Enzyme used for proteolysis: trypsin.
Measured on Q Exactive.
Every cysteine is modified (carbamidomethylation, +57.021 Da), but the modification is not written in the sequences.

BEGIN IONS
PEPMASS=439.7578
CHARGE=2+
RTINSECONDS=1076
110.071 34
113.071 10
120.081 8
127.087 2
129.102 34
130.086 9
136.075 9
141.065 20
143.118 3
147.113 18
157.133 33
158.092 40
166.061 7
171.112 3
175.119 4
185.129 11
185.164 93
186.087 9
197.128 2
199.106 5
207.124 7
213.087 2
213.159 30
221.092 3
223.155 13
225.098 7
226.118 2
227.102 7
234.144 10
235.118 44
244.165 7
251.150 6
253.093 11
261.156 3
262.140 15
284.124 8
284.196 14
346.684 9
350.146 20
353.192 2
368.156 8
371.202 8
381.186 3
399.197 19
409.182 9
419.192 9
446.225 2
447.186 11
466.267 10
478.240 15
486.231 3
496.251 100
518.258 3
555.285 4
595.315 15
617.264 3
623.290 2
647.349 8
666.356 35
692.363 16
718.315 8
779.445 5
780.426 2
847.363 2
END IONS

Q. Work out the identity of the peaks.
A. y1 +K at 147.11, y2 +D at 262.14, y3 +H at 399.20, y4 +P at 496.25, y5 +V at 595.32, y6 +A at 666.36, y7 +I at 779.45, b2 +VI at 213.16, b3 +A at 284.20, y1-H2O at 129.10, y1-NH3 at 130.09, y3-H2O at 381.19, y4-H2O at 478.24, a2 at 185.16, int(AV-CO) at 143.12, int(IA-CO) at 157.13, int(AV) at 171.11, int(IA) at 185.13, int(VP) at 197.13, int(PH-CO) at 207.12, int(HD-CO) at 225.10, int(PH) at 235.12, int(HD) at 253.09, int(PHD) at 350.15, imm(H) at 110.07

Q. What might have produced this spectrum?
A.
  VIAVPHDK: confident, 99%

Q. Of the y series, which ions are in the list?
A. y1, y2, y3, y4, y5, y6 and y7.

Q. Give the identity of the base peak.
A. The ion y4 gives the peak at m/z 496.251; it corresponds to the last 4 residues (PHDK), charge 1+.